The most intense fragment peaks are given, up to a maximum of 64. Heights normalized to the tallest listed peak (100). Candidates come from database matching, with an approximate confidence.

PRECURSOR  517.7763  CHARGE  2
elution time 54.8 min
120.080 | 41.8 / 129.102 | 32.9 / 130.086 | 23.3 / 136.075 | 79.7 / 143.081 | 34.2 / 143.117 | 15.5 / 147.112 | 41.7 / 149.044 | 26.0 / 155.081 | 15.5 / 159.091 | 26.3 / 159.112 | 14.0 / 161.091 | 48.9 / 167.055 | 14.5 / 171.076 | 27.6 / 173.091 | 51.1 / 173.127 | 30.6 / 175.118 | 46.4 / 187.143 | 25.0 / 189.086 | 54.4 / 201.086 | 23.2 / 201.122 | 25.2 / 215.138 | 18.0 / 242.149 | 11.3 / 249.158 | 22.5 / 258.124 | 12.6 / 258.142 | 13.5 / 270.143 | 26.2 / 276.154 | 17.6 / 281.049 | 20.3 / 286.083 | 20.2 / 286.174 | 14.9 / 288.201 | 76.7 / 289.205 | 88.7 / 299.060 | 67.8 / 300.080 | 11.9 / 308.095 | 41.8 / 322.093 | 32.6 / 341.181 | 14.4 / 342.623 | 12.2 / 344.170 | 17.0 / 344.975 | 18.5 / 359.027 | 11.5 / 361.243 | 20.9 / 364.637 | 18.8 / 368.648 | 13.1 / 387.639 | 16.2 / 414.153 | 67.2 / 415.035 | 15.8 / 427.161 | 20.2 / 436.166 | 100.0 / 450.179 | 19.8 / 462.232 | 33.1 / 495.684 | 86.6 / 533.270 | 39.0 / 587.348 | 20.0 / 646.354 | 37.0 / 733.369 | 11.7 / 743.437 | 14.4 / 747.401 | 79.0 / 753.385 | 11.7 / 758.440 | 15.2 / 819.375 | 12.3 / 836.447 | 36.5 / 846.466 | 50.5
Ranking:
- STVTLAWEK, 99%
Formula: C47H75N11O15 | Mass error: -6.1 ppm | Matched intensity: 28% | Bonds covered: 7 of 8 | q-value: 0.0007 | Source protein: Titin (Ttn, A2ASS6) | Taxon: Mus musculus
Peak identities: 129.10 y1-H2O, 130.09 y1-NH3, 147.11 y1, 159.09 imm. W, 161.09 a2, 171.08 b2-H2O, 189.09 b2, 258.14 y2-H2O, 270.14 b3-H2O, 276.15 y2, 286.17 internal TLA, 462.23 y3, 533.27 y4, 646.35 y5, 747.40 y6, 846.47 y7

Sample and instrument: The analysed material came from Mus musculus. Sample details: strain: C57BL/6J; material: quadriceps muscle; extract: multiplexed kinase inhibitor bead enrichment. Proteolytic enzyme: trypsin. Precursors were fragmented using HCD; instrument: Q Exactive HF.